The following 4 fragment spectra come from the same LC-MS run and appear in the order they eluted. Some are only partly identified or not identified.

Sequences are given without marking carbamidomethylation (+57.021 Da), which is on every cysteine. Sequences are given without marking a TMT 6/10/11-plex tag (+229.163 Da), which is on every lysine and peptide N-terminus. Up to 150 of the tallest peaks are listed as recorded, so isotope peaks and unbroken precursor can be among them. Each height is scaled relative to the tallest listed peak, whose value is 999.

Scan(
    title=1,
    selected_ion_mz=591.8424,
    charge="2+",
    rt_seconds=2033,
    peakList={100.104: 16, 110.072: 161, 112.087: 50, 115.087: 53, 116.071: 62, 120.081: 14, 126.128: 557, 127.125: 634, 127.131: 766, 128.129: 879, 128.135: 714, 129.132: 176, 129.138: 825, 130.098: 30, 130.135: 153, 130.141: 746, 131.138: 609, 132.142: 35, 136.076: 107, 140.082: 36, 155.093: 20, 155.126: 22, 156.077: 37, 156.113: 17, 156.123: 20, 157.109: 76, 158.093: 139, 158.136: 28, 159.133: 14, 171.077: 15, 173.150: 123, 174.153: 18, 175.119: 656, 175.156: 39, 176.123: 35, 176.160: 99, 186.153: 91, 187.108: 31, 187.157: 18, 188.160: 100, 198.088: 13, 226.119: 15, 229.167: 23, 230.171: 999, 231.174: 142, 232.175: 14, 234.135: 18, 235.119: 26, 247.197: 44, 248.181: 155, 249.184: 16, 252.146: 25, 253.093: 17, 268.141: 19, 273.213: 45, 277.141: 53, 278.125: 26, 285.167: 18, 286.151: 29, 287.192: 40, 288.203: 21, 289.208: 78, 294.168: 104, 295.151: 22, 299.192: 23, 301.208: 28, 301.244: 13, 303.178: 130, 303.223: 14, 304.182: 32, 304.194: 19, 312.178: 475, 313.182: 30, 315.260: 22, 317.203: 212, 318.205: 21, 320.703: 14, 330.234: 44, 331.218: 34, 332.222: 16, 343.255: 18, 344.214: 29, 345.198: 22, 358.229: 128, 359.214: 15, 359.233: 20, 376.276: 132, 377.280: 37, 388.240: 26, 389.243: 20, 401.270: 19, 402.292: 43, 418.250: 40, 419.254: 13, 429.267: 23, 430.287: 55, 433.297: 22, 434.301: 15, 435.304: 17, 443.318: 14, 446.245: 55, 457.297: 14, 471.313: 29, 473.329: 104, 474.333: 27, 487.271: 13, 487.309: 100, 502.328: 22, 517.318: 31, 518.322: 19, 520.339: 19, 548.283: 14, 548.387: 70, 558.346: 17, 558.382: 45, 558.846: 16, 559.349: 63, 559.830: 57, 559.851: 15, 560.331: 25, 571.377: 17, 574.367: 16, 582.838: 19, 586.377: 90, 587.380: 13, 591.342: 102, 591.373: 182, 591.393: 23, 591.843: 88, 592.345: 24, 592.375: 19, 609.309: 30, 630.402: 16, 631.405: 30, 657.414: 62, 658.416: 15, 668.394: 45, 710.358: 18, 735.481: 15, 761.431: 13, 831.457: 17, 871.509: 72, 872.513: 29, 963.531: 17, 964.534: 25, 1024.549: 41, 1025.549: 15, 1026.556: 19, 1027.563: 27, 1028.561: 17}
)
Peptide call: SIGVAVDHR
ID confidence: 75%
Other candidates: other, 25%
Fragment annotation:
110.072: H immonium
112.087: R-NH3 immonium
126.128: reporter
127.125: reporter
127.131: reporter
128.129: reporter
128.135: reporter
129.132: reporter
129.138: reporter
130.135: reporter
130.141: reporter
131.138: reporter
132.142: reporter isotope
157.109: y1-H2O
158.093: y1-NH3
175.119: y1
176.123: y1 isotope
230.171: cleaved tag
231.174: cleaved tag isotope
232.175: cleaved tag 2nd isotope
289.208: a1
294.168: y2-H2O
295.151: y2-NH3
312.178: y2
313.182: y2 isotope
317.203: b1
318.205: b1 isotope
402.292: a2
430.287: b2
487.309: b3
558.382: a4
582.838: p-H2O++
586.377: b4
587.380: b4 isotope
591.843: p++
592.345: p++ isotope
657.414: b5
658.416: b5 isotope
871.509: b7
872.513: b7 isotope

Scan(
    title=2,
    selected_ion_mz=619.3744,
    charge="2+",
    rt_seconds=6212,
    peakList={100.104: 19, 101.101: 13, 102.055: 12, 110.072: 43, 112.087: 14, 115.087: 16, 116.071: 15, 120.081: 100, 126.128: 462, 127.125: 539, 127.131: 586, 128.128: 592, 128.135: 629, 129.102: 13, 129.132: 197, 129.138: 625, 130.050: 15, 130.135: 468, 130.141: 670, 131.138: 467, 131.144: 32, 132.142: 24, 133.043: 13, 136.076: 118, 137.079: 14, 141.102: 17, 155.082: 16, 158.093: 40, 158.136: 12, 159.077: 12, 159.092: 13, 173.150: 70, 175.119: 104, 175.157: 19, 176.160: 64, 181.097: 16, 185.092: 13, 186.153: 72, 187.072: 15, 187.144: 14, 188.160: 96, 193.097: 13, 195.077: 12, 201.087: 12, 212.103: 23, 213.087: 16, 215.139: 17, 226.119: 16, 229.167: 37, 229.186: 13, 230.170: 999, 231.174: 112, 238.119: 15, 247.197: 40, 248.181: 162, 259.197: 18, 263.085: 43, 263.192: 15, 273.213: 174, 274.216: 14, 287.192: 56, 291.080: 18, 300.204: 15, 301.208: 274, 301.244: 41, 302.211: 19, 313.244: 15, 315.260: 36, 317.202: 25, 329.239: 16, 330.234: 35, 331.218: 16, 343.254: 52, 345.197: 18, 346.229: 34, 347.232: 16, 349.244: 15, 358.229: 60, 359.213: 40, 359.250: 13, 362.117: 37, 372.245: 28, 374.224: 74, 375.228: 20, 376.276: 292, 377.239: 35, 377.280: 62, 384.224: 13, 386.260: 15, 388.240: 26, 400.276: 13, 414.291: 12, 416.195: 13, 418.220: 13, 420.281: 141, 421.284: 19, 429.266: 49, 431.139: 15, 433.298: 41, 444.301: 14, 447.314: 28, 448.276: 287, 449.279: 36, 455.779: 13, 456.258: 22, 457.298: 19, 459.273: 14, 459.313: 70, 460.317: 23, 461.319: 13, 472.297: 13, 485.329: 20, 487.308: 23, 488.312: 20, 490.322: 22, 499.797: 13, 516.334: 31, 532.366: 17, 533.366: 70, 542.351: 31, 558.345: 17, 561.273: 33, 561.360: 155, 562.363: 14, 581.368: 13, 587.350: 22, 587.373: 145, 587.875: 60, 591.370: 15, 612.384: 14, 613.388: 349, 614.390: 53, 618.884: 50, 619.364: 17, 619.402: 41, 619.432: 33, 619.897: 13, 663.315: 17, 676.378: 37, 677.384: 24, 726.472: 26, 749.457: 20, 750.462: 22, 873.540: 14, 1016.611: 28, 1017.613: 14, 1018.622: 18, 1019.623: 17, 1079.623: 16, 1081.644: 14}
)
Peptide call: unassigned

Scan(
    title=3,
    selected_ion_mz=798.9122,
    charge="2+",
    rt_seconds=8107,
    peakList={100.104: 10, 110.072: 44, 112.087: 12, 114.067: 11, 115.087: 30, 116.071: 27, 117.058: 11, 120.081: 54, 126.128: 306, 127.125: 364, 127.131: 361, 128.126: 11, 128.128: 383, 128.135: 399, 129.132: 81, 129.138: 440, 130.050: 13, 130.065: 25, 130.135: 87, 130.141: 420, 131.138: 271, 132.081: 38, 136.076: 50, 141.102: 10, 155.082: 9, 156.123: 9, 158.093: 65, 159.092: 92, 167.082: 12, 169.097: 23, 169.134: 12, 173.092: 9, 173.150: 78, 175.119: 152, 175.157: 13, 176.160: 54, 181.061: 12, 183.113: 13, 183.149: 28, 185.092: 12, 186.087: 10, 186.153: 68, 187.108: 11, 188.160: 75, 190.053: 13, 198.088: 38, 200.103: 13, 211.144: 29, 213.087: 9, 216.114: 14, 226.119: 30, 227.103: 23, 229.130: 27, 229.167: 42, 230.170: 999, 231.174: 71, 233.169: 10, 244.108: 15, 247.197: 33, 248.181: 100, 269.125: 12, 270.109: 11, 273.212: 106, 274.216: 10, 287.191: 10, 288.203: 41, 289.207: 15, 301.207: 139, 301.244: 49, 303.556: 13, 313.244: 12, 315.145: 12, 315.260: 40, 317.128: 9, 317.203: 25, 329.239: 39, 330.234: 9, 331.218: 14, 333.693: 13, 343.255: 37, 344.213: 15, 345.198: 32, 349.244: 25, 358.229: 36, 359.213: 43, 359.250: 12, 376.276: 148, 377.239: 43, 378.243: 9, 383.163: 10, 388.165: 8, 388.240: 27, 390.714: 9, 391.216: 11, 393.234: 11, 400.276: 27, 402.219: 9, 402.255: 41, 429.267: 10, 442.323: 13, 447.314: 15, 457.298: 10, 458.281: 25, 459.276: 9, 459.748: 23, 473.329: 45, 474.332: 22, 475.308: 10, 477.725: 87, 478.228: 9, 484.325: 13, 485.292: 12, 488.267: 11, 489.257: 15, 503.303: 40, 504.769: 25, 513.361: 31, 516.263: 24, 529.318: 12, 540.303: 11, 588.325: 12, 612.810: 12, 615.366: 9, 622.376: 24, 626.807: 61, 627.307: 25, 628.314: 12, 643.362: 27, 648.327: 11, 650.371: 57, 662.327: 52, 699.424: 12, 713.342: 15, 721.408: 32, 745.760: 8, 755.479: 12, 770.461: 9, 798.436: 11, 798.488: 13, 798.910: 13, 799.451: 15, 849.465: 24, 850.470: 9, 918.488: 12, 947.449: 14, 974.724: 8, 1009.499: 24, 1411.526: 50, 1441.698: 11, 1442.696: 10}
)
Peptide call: ATTFAQCVGWAR
ID confidence: 98%
Modified residues: only the fixed ones; Mass error: +1.1 ppm; Backbone bonds with an ion: 9 of 11; Protein match: Ubiquitin-activating enzyme E1 C-terminal domain-containing protein (EMIHUDRAFT_425780, R1E3F1); Protein's organism: Emiliania huxleyi; Order not shown by the fragments: G9-A11
Fragment annotation:
112.087: R-NH3 immonium
120.081: F immonium
126.128: reporter
127.125: reporter
127.131: reporter
128.126: reporter
128.128: reporter
128.135: reporter
129.132: reporter
129.138: reporter
130.135: reporter
130.141: reporter
131.138: reporter
158.093: y1-NH3
159.092: W immonium
175.119: y1
229.130: y2-NH3
230.170: cleaved tag
231.174: cleaved tag isotope
273.212: a1
274.216: a1 isotope
301.207: b1
315.145: int GWA
317.128: int CVG
388.165: int QCV
402.255: b2
475.308: a3
485.292: b3-H2O
489.257: y4
503.303: b3
588.325: y5
622.376: a4
650.371: b4
721.408: b5
798.910: p++
849.465: b6
850.470: b6 isotope
947.449: y8
1009.499: b7

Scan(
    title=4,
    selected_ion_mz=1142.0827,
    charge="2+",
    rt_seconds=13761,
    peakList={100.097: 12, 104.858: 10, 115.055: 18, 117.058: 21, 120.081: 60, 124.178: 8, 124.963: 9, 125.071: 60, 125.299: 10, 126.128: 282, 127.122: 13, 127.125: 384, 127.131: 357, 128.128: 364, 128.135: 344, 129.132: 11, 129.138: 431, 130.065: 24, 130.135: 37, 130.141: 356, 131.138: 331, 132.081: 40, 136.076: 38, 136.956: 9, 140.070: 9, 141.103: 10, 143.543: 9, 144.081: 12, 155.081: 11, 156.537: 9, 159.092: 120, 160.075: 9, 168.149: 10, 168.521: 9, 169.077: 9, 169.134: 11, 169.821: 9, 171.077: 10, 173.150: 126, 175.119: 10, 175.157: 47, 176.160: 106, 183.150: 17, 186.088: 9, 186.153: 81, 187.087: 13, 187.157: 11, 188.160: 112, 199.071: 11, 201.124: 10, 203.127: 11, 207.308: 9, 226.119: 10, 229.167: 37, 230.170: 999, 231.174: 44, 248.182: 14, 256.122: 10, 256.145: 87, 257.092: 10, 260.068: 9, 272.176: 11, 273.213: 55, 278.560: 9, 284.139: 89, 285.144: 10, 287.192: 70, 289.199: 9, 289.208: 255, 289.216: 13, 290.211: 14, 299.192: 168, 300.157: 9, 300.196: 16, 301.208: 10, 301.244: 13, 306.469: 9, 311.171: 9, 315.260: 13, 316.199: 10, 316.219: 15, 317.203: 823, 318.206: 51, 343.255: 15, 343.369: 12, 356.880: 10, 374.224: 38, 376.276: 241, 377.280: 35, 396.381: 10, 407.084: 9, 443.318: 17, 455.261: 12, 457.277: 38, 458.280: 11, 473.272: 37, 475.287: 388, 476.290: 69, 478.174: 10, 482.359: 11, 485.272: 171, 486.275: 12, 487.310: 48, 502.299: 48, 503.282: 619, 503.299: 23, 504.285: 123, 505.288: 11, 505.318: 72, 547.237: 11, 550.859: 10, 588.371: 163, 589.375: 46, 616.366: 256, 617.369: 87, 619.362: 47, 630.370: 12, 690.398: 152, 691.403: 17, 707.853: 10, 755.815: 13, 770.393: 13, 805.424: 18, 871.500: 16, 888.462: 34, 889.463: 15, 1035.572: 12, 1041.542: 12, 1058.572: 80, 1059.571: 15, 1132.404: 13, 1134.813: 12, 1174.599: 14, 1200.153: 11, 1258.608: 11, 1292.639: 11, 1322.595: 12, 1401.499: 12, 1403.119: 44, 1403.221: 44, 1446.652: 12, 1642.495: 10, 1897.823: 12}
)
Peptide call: SWLPWFDGLM(+15.99)DANEK
ID confidence: 90%
Modified residues: oxidation on M10; Mass error: +2.7 ppm; Backbone bonds with an ion: 8 of 14; Order not shown by the fragments: P4-M10
Fragment annotation:
120.081: F immonium
126.128: reporter
127.122: reporter
127.125: reporter
127.131: reporter
128.128: reporter
128.135: reporter
129.132: reporter
129.138: reporter
130.135: reporter
130.141: reporter
131.138: reporter
159.092: W immonium
186.088: int AN
230.170: cleaved tag
231.174: cleaved tag isotope
256.145: int PW-CO
284.139: int PW
285.144: int PW isotope
289.208: a1
290.211: a1 isotope
317.203: b1
318.206: b1 isotope
376.276: y1
377.280: y1 isotope
475.287: a2
476.290: a2 isotope
485.272: b2-H2O
486.275: b2-H2O isotope
487.310: y2-H2O
503.282: b2
504.285: b2 isotope
505.288: b2 2nd isotope
505.318: y2
588.371: a3
589.375: a3 isotope
616.366: b3
617.369: b3 isotope
619.362: y3
690.398: y4
691.403: y4 isotope
805.424: y5
888.462: y6-CH4SO
889.463: y6-CH4SO isotope
1058.572: y8-CH4SO
1059.571: y8-CH4SO isotope

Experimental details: The sample originates from Emiliania huxleyi. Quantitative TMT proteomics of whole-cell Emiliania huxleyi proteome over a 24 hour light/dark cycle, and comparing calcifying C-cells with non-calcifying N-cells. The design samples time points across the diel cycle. The enzyme used for digestion was trypsin. Data were collected with HCD fragmentation on Q Exactive HF.